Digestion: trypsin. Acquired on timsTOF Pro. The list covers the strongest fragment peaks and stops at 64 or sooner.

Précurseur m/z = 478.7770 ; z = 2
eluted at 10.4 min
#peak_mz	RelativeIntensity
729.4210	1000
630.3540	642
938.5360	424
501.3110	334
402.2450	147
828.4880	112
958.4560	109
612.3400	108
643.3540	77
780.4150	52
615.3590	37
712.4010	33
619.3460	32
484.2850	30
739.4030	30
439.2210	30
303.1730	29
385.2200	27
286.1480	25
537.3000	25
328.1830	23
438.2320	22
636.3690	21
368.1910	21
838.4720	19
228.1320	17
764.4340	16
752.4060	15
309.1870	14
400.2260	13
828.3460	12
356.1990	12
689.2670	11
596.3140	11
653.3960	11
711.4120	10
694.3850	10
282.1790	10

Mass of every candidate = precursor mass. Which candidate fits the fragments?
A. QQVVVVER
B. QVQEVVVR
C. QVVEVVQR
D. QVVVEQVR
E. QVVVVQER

Answer C: QVVEVVQR.

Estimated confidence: 99%
Peak labels: 228.13 -> b2, 286.15 -> y2-17, 303.17 -> y2, 309.19 -> b3-18, 328.18 -> internal VVE, 385.22 -> y3-17, 402.25 -> y3, 438.23 -> b4-18, 439.22 -> b4-17, 484.29 -> y4-17, 501.31 -> y4, 537.30 -> b5-18, 612.34 -> y5-18, 630.35 -> y5, 636.37 -> b6-18, 711.41 -> y6-18, 712.40 -> y6-17, 729.42 -> y6, 764.43 -> b7-18, 828.49 -> y7